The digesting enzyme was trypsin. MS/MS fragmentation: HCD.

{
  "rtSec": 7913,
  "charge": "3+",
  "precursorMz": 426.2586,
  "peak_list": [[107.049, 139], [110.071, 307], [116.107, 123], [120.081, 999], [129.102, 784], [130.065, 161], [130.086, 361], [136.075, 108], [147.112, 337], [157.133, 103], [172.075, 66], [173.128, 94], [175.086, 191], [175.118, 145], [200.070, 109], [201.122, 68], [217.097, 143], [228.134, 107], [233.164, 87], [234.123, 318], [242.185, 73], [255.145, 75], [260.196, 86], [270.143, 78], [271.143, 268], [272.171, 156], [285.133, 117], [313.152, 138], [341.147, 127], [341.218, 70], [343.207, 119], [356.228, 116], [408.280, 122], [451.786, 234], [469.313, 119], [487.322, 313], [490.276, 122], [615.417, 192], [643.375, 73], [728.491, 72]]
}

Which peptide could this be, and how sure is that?
NFLSSLKGGLLK - 0.98

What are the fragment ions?
120.081 = imm. F | 129.102 = y1-H2O | 130.086 = y1-NH3 | 147.112 = y1 | 228.134 = int(GGL) | 234.123 = a2 | 242.185 = y2-H2O | 260.196 = y2 | 341.218 = int(GGLL) | 356.228 = int(LKGG) | 451.786 = y9++ | 487.322 = y5 | 615.417 = y6

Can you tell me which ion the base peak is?
For m/z 120.081, the assignment is imm. F: the immonium ion of phenylalanine.

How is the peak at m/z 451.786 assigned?
Assignment for m/z 451.786: y9++, i.e. the last 9 residues (SSLKGGLLK), charge 2+.

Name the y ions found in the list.
y1, y2, y5, y6 and y9.